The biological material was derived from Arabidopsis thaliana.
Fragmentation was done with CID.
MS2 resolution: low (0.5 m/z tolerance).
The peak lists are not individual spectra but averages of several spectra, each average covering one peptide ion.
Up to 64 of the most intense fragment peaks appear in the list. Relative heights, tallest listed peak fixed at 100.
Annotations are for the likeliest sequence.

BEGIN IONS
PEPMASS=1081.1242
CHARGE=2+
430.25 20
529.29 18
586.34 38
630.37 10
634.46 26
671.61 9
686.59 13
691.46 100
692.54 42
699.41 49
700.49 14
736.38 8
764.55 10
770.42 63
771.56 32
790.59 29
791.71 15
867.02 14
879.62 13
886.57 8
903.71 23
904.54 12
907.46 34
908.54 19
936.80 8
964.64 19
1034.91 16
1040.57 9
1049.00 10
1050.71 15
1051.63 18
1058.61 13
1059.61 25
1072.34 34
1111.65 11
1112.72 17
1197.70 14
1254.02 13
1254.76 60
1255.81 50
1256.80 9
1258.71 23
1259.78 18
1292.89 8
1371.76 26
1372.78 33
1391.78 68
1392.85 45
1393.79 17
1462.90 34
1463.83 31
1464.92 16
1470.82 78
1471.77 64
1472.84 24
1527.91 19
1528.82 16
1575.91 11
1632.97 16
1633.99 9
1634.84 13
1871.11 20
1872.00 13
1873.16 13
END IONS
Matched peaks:
y4 634.46
y5 691.46
y6 790.59
y7 903.71
y8 1050.71
y9 1197.70
y10 1254.76
y11 1391.78
y12 1462.90
y13 1575.91
y14 1632.97
b3 430.25
b4 529.29
b5 586.34
b6 699.41
b7 770.42
b8 907.46
b9 964.64
b10 1111.65
b11 1258.71
b12 1371.76
b12++ 686.59
b13 1470.82
b13++ 736.38
b14 1527.91
b14++ 764.55
b17 1871.11
y7-NH3 886.57
a8 879.62
precursor-H2O++ 1072.34
y5 M+1 692.54
b6 M+1 700.49
b7 M+1 771.56
y6 M+1 791.71
y7 M+1 904.54
b8 M+1 908.54
y10 M+1 1255.81
b11 M+1 1259.78
y11 M+1 1392.85
y12 M+1 1463.83
b13 M+1 1471.77
b14 M+1 1528.82
y14 M+1 1633.99
b17 M+1 1872.00
What it could be:
* [iTRAQ4plex]-GVEVGLAHGFFLVGPFVK[iTRAQ4plex] (confidence 99%)
Chemical formula: C100[13C]6H161N23[15N]2O23; Bond coverage: 13 of 17; Source protein: Photosystem I reaction center subunit XI, chloroplastic (PSAL, Q9SUI4); Position in protein: 104-121; Taxon: Arabidopsis thaliana; Residues the ladder does not order: G1-E3, P15-V17